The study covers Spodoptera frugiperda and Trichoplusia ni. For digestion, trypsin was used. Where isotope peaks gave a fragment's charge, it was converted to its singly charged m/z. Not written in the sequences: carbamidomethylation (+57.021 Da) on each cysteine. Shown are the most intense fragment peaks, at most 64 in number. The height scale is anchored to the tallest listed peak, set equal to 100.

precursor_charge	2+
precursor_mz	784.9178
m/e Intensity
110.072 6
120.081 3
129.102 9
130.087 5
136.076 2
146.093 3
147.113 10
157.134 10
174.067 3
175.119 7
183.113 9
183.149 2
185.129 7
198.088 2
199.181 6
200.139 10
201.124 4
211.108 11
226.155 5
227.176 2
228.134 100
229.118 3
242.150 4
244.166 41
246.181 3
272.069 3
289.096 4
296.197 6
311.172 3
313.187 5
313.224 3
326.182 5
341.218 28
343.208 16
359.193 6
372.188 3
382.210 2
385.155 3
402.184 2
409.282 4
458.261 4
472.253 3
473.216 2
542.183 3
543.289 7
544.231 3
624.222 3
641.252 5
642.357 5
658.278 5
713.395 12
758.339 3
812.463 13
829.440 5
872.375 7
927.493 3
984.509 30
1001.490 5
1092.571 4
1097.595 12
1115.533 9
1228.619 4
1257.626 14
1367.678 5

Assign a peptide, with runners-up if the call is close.
LNIINGDSANVVDPK 0.99

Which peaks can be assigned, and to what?
147.11: y1 +K; 244.17: y2 +P; 359.19: y3 +D; 458.26: y4 +V; 829.44: y8; 1001.49: y10 +GD; 1115.53: y11 +N; 1228.62: y12 +I; 228.13: b2 +LN; 341.22: b3 +I; 129.10: y1-18; 130.09: y1-17; 226.16: y2-18; 211.11: b2-17; 200.14: a2; 313.22: a3; 199.18: int II-28; 227.18: int II; 313.19: int NVV; 372.19: int SANV